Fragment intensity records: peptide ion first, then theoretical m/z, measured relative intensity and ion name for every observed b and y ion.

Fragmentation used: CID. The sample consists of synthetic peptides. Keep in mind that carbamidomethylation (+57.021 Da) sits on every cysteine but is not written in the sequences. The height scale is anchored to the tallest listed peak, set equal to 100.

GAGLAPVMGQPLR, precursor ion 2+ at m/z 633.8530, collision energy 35
[299.171, 4] b4
[370.208, 27] b5
[385.256, 9] y3
[449.252, 8] y8++
[484.771, 12] y9++
[513.314, 3] y4
[541.313, 2] y10++
[566.330, 5] b7
[569.824, 4] y11++
[570.336, 11] y5
[605.342, 1] y12++
[697.370, 7] b8
[701.376, 7] y6
[754.392, 3] b9
[800.445, 1] y7
[882.450, 9] b10
[897.497, 100] y8
[968.535, 20] y9
[1092.587, 2] b12

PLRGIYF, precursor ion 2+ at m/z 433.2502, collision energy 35
[166.086, 46] y1
[211.144, 3] b2
[269.179, 4] b5++
[329.150, 37] y2
[350.711, 58] b6++
[367.245, 5] b3
[384.724, 2] y6++
[424.267, 26] b4
[537.351, 58] b5
[655.356, 12] y5
[700.414, 100] b6
[768.440, 5] y6

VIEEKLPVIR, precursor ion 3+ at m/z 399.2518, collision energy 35
[213.160, 13] b2
[242.666, 12] y4++
[288.203, 2] y2
[299.208, 2] y5++
[356.716, 4] b6++
[363.255, 1] y6++
[387.271, 2] y3
[427.777, 4] y7++
[484.324, 16] y4
[492.298, 100] y8++
[548.840, 16] y9++
[599.340, 3] b5
[712.424, 4] b6

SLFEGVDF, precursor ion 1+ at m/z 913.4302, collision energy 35
[281.113, 4] y2
[348.192, 3] b3
[437.203, 2] y4
[477.234, 14] b4
[534.256, 15] b5
[566.246, 25] y5
[633.324, 100] b6
[713.314, 39] y6
[748.351, 78] b7
[826.398, 3] y7

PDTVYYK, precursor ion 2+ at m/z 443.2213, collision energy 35
[147.113, 10] y1
[213.087, 33] b2
[286.658, 2] y4++
[310.176, 17] y2
[314.135, 15] b3
[337.181, 2] y5++
[413.203, 9] b4
[473.239, 29] y3
[572.308, 25] y4
[576.266, 11] b5
[673.356, 100] y5
[739.330, 9] b6
[788.383, 76] y6

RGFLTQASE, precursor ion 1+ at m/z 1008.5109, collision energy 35
[361.198, 4] b3
[434.188, 3] y4
[474.282, 8] b4
[535.236, 4] y5
[575.330, 18] b5
[648.320, 3] y6
[703.389, 33] b6
[774.426, 25] b7
[795.388, 3] y7
[852.410, 7] y8
[861.458, 100] b8